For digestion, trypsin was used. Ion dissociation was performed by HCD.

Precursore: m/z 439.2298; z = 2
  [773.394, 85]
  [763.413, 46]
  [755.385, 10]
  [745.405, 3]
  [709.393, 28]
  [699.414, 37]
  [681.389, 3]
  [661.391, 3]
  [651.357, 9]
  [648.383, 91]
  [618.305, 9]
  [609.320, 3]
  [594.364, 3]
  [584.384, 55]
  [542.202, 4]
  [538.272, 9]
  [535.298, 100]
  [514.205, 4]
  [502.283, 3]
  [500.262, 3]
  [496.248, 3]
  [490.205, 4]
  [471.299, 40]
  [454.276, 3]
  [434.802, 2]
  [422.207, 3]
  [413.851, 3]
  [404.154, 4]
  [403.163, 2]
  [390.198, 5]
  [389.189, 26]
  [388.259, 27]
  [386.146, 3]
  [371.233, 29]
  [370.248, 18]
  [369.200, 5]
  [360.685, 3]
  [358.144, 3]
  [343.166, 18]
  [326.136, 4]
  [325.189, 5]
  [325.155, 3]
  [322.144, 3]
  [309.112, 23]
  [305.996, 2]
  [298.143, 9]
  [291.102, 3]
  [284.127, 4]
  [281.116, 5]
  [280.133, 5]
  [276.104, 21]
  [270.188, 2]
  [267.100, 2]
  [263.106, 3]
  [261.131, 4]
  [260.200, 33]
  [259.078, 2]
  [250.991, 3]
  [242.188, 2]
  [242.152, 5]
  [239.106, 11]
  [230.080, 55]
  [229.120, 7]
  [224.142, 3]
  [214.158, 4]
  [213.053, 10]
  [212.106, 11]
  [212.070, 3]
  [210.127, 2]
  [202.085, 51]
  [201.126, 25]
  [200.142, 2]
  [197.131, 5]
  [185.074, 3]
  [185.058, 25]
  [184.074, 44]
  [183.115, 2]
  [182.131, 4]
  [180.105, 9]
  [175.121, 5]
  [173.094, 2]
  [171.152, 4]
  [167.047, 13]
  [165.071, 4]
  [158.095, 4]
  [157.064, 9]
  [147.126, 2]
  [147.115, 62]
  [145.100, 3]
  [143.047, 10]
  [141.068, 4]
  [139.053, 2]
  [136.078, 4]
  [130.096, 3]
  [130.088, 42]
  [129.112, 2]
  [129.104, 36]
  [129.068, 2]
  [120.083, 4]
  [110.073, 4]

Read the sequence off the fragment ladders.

A precursor at m/z 439.2298 with charge 2+ means a neutral mass of 876.445 Da.

y ladder, read from the C-terminal end, beginning with water plus a proton (19.018):
y1 147.115: +128.097 = K
y2 260.200: +113.085 = L/I
y3 388.259: +128.059 = Q
y4 535.298: +147.039 = M(+15.99)
y5 648.383: +113.085 = L/I
y6 763.413: +115.030 = D
The gap from the last y ion to the whole peptide (MH+) is 114.04, which corresponds to N

The b series is read from the N-terminus and starts from a proton (1.007):
b2 230.080: +229.073 = possibly D + N
b3 343.166: +113.086 = L/I
b4 490.205: +147.039 = M(+15.99)
From the end of the b ladder to the whole peptide (MH+, less water): 369.24 = a stretch of undetermined residues

Assigned peptide NDLM(ox)QLK, theoretical mass 876.438 Da. The ladders do not distinguish L from I.

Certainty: almost certain, 99%
Fragment assignments: {"129.104": "y1-H2O", "130.088": "y1-NH3", "147.115": "y1", "201.126": "internal DL-CO", "202.085": "a2", "212.070": "b2-H2O", "213.053": "b2-NH3", "214.158": "internal QL-CO", "229.120": "internal DL", "230.080": "b2", "242.152": "internal QL", "242.188": "y2-H2O", "260.200": "y2", "261.131": "internal LM(ox)", "276.104": "internal M(ox)Q", "325.155": "b3-H2O", "326.136": "b3-NH3", "343.166": "b3", "370.248": "y3-H2O", "371.233": "y3-NH3", "388.259": "y3", "389.189": "internal LM(ox)Q", "471.299": "y4-CH4SO", "490.205": "b4", "535.298": "y4", "584.384": "y5-CH4SO", "648.383": "y5", "699.414": "y6-CH4SO", "745.405": "y6-H2O", "763.413": "y6"}